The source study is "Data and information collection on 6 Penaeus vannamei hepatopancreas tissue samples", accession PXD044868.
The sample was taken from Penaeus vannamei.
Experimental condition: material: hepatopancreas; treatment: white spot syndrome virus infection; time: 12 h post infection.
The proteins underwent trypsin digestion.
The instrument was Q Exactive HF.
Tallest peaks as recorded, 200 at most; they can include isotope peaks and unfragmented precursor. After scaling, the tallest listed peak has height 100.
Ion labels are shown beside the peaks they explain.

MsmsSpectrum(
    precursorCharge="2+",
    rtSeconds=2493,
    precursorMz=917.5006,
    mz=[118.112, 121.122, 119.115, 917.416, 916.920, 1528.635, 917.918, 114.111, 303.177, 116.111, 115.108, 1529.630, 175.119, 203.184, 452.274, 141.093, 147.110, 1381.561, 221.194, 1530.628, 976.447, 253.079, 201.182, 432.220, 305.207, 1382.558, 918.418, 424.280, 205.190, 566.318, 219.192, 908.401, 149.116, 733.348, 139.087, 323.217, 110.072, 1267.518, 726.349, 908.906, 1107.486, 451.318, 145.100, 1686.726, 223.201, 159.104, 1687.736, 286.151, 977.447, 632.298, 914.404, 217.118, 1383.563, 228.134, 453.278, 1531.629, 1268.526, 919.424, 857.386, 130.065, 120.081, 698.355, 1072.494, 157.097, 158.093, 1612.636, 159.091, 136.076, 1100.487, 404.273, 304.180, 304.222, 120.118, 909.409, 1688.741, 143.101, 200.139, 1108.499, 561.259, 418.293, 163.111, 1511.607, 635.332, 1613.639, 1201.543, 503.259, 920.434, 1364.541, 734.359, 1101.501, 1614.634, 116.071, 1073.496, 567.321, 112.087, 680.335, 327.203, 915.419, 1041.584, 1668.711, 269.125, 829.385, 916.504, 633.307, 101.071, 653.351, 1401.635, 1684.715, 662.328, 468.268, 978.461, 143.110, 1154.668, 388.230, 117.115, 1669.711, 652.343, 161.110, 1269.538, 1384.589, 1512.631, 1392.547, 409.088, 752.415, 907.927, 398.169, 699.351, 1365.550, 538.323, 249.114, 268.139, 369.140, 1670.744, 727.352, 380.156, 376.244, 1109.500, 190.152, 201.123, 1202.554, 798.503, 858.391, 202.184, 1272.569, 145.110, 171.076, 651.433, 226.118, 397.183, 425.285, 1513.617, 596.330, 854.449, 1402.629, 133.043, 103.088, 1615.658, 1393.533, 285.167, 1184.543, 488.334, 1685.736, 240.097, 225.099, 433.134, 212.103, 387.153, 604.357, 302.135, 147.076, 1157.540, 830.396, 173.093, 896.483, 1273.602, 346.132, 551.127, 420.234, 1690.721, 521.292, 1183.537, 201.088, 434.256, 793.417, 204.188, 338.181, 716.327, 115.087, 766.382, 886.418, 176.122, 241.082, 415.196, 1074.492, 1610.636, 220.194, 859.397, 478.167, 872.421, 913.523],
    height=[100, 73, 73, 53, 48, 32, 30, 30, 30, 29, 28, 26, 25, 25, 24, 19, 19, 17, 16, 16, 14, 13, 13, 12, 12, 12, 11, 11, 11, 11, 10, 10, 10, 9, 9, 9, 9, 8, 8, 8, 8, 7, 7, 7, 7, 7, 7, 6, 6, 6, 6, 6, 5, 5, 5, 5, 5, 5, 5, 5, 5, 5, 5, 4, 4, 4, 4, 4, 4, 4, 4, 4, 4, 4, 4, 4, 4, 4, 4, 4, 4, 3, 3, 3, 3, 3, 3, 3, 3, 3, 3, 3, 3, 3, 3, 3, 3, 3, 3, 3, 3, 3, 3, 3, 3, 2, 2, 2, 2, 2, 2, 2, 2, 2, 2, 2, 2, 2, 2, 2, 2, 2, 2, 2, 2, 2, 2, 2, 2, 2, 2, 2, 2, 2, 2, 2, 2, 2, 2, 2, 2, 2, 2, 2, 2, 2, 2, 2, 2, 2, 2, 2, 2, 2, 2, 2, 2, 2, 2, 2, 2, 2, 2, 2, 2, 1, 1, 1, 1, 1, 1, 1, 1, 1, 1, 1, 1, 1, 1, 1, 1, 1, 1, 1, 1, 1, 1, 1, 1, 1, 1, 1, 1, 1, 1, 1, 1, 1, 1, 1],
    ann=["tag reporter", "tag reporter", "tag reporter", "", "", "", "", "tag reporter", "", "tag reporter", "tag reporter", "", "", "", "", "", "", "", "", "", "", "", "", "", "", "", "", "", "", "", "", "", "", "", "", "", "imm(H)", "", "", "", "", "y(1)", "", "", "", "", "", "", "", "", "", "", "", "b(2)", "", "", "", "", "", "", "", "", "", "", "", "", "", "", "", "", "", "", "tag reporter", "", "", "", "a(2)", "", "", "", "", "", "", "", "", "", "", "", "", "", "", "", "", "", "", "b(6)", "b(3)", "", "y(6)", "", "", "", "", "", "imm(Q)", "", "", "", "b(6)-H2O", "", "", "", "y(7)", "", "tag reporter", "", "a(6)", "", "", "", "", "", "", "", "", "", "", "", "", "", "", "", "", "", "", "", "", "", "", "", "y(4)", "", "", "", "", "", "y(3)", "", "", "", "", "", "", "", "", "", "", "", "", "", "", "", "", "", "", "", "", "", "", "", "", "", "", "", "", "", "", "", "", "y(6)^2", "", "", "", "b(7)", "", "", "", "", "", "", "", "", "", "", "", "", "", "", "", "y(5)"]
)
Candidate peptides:
  NLVESHIQDFSLK[iTRAQ8plex] [75%]